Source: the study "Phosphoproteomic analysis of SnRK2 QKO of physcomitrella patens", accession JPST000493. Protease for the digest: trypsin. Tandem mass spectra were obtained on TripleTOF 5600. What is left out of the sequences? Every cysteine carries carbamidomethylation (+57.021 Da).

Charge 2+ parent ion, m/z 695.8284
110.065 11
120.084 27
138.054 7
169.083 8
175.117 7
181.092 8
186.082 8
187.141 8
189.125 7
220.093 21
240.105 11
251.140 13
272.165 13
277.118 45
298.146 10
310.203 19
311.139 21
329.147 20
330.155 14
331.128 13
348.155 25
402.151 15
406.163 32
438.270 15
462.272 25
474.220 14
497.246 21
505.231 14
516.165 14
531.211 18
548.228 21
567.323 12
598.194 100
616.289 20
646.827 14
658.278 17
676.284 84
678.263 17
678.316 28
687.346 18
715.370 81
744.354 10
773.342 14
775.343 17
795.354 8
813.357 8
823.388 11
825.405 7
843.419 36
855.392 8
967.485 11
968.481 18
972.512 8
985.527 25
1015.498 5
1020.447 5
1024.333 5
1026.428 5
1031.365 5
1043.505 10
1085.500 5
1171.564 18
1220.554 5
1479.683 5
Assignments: 220.093 -> y2 | 277.118 -> b2 | 329.147 -> QEA internal | 331.128 -> y3-NH3 | 348.155 -> y3 | 406.163 -> b3 | 438.270 -> PLVQ internal | 531.211 -> y5-NH3 | 548.228 -> y5 | 616.289 -> b5 | 658.278 -> y6-H2O | 676.284 -> y6 | 715.370 -> b6 | 775.343 -> y7 | 825.405 -> b7-H2O | 843.419 -> b7 | 967.485 -> y9-H2O | 968.481 -> y9-NH3 | 1043.505 -> b9 | 1171.564 -> b10
Possible identities:
1) FEEPLVQEAQNS (confidence 99%)
PTMs: none; Elemental formula: C60H91N15O23; Theoretical neutral mass: 1389.6412 Da; Error: +0.7 ppm; Stretches of unproven order: F1-E2, P4-L5, E8-A9, N11-S12